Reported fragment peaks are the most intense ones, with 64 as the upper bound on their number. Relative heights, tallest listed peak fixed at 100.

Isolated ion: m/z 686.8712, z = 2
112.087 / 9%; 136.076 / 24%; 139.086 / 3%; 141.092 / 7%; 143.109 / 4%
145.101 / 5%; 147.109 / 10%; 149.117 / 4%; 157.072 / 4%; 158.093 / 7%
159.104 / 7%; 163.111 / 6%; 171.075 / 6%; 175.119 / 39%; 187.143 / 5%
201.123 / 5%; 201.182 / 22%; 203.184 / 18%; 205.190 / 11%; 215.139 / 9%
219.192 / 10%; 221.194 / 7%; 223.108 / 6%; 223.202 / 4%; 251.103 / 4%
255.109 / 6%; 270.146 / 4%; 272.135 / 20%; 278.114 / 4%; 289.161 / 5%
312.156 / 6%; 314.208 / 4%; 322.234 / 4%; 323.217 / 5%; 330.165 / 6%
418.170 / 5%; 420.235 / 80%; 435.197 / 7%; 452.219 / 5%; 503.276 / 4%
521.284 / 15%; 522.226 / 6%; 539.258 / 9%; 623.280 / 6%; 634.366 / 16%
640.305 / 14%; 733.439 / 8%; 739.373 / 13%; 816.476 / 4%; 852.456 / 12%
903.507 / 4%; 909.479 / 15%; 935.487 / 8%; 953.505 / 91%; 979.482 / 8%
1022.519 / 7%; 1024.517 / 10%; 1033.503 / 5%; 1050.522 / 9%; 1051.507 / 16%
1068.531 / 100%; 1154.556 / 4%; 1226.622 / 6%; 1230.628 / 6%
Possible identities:
- [iTRAQ8plex]-N[Deamidated]TIVTSYNR: 99%
Formula: C52[13C]7H97N16[15N]O20
Calculated mass: 1371.7301 Da
Explained intensity: 56%
Bonds covered: 8 of 8
Residues whose order the peaks leave open: none
Marked peaks: 175.119 -> y1, 289.161 -> y2, 452.219 -> y3, 539.258 -> y4, 640.305 -> y5, 739.373 -> y6, 852.456 -> y7, 953.505 -> y8, 420.235 -> b1, 521.284 -> b2, 634.366 -> b3, 733.439 -> b4, 158.093 -> y1-NH3, 272.135 -> y2-NH3, 435.197 -> y3-NH3, 522.226 -> y4-NH3, 623.280 -> y5-NH3, 935.487 -> y8-H2O, 503.276 -> b2-H2O, 816.476 -> b5-H2O, 903.507 -> b6-H2O, 187.143 -> internal TI-CO, 201.123 -> internal VT, 215.139 -> internal TI, 223.108 -> internal SY-CO, 251.103 -> internal SY, 278.114 -> internal YN, 314.208 -> internal TIV, 112.087 -> imm(R-NH3), 136.076 -> imm(Y)

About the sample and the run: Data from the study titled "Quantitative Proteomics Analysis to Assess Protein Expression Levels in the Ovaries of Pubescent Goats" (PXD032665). The sample analysed here came from Capra hircus. Sample details: strain: Anhui white goat; material: ovary; itraq mix: prepubertal and pubertal ovaries. The digesting enzyme was trypsin. Data acquired on Q Exactive HF.